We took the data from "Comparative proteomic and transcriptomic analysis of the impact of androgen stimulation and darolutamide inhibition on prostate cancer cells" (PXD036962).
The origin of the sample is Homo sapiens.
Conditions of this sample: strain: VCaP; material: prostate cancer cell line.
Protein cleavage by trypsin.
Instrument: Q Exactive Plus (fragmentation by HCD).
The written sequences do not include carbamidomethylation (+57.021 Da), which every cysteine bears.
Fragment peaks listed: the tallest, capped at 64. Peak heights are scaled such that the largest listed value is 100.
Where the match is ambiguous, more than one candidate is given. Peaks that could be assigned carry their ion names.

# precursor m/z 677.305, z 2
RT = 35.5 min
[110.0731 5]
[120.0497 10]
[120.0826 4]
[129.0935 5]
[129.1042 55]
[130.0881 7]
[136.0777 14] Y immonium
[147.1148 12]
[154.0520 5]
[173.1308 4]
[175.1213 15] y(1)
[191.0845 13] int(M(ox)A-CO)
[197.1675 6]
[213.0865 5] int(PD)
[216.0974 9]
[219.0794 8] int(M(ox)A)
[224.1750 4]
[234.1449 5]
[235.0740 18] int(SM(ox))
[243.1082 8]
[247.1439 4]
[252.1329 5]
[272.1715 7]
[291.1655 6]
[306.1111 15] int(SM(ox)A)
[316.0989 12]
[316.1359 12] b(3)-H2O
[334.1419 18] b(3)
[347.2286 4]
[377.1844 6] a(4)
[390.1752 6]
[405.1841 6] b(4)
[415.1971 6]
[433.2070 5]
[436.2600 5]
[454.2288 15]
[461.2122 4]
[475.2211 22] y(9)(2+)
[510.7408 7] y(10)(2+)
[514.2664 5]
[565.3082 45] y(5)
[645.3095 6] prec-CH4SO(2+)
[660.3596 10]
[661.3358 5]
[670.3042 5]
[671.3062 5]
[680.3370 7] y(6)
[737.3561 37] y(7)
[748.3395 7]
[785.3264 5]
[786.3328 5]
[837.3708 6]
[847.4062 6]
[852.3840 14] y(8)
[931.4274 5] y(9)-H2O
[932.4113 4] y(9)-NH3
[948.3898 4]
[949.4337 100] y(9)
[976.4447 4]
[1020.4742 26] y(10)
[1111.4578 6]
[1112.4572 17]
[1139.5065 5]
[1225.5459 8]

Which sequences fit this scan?
VSM(ox)APDGN(deam)GGLYR (0.99)

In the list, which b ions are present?
b3 and b4.

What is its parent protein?
UDP-N-acetylhexosamine pyrophosphorylase (UAP1, Q16222), residues 216 to 228.